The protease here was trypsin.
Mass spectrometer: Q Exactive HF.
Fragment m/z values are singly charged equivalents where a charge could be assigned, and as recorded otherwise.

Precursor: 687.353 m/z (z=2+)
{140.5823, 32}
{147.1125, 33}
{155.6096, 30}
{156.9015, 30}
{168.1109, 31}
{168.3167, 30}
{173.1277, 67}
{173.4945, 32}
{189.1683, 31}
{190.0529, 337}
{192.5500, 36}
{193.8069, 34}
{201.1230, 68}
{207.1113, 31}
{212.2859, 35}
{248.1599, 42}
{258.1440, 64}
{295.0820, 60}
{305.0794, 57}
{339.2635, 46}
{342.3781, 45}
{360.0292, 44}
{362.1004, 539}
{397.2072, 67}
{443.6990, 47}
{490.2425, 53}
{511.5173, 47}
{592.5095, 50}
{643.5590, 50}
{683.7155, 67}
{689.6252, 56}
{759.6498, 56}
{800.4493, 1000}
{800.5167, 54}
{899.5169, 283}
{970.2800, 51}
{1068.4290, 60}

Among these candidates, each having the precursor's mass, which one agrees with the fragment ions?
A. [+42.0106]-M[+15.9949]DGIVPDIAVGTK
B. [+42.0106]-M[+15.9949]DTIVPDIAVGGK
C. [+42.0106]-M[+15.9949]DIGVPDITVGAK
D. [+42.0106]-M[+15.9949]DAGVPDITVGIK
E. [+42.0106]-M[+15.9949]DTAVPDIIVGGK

Candidate A.

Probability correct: 99%
Identified fragments: 147.1125 is y1 | 248.1599 is y2 | 800.4493 is y8 | 899.5169 is y9 | 190.0529 is b1 | 305.0794 is b2 | 362.1004 is b3 | 258.1440 is internal-VGT | 397.2072 is internal-PDIA